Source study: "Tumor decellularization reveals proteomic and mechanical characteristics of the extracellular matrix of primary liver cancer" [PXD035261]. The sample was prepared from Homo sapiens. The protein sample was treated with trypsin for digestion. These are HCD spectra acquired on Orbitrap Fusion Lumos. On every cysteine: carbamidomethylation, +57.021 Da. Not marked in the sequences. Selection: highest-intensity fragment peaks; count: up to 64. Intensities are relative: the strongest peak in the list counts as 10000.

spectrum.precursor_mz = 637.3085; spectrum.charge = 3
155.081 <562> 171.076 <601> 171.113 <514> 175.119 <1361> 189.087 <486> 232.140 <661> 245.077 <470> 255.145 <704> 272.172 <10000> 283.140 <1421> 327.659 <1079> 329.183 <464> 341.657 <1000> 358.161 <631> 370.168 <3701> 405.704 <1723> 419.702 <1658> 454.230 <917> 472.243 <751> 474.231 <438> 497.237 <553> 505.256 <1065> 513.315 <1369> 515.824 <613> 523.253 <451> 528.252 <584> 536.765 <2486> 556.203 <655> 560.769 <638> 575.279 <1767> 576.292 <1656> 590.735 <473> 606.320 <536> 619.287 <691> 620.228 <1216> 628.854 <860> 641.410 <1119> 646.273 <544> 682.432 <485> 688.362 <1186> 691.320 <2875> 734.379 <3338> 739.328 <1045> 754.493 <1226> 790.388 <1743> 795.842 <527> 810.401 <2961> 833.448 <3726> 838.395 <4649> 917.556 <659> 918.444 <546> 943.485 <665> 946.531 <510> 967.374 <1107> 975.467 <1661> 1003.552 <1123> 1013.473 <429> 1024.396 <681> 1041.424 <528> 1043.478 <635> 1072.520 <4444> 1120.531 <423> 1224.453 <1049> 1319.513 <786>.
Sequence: SRDWHGVPGQVDAAMAGR (confidence 0.99)
Molecular formula: C80H124N28O25S
Calculated mass: 1908.9013 Da
Precursor error: +1.2 ppm
Protein: Vitronectin (VTN, P04004)
Cleavage: one end was not made by the enzyme
Ions assigned:
175.119 → y1
232.140 → y2
283.140 → int. PGQ
341.657 → b5(2+)
370.168 → b6(2+)
419.702 → b7(2+)
497.237 → int. PGQVD
505.256 → y5
528.252 → y11-NH3(2+)
536.765 → y11(2+)
560.769 → b10(2+)
576.292 → y6
691.320 → y7
739.328 → b6
790.388 → y8
810.401 → a7
838.395 → b7
918.444 → y9
975.467 → y10
1072.520 → y11
1120.531 → b10